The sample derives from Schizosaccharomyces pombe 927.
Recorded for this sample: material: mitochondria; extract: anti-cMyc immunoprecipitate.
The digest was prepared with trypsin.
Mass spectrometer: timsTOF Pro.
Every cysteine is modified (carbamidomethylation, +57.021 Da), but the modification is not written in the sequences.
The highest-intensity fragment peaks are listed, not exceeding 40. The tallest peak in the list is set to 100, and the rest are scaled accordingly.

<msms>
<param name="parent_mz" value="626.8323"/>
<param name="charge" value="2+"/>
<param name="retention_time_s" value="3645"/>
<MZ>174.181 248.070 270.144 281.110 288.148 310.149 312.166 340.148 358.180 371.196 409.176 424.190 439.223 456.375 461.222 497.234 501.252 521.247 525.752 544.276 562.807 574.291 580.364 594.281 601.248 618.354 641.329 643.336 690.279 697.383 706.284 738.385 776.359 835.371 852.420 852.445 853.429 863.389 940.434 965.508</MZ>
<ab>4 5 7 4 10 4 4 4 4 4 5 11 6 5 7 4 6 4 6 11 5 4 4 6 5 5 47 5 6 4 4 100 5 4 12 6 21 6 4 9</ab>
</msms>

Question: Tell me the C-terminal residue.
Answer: K = lysine.

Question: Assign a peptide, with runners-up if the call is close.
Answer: SSLINPPYYAK
Probability: 99%

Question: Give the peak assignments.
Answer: 270.144: b3-H2O, 544.276: y4, 641.329: y5, 738.385: y6, 852.420: y7, 965.508: y8

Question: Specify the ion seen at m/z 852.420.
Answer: Assignment for m/z 852.420: y7, i.e. the last 7 residues (NPPYYAK), charge 1+.

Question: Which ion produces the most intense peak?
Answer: Ion: y6. m/z: 738.385. Corresponds to the last 6 residues (PPYYAK), charge 1+.

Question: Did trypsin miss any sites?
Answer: Missed cleavages: none.